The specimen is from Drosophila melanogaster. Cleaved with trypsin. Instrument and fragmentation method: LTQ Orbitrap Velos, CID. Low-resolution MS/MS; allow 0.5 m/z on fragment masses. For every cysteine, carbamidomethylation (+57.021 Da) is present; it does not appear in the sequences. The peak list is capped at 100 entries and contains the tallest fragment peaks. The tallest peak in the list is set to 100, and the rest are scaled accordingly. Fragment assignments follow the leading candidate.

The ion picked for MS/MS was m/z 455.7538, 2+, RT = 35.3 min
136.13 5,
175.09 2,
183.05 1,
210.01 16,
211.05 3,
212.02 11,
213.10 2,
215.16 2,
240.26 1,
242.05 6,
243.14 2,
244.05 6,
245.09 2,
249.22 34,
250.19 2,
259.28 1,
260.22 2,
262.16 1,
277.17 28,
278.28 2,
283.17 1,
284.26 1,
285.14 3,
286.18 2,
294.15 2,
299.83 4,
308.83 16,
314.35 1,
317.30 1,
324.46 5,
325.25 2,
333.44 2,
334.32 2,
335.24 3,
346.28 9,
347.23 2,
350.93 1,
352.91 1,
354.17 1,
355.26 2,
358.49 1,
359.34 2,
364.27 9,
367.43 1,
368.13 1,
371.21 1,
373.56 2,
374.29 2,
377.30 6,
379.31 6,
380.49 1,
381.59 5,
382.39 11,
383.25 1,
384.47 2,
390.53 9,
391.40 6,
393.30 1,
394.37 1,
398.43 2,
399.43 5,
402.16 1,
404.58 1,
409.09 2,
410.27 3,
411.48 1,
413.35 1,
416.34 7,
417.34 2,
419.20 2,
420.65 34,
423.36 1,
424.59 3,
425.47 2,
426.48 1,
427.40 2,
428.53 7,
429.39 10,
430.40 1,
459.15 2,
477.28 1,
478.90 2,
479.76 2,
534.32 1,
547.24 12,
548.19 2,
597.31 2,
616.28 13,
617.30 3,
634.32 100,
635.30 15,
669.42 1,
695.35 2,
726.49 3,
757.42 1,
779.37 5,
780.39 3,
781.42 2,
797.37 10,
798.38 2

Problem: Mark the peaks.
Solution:
175.09  y1 +R
377.30  y3 +TT
547.24  y5 +LG
634.32  y6 +S
797.37  y7 +Y
277.17  b2 +IY
364.27  b3 +S
616.28  y6-18
308.83  y6-18^2
779.37  y7-18
346.28  b3-18
459.15  b4-18
249.22  a2
136.13  imm Y
548.19  y5 13C
798.38  y7 13C

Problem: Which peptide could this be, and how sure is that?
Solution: IYSLGTTR (0.99)

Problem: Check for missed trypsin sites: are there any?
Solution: Missed cleavages: none.

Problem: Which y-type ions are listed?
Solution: y1, y3, y5, y6 and y7.

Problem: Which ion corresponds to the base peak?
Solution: Peak at m/z 634.32, assigned y6: the last 6 residues (SLGTTR), charge 1+.

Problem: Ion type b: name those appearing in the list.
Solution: b2 and b3.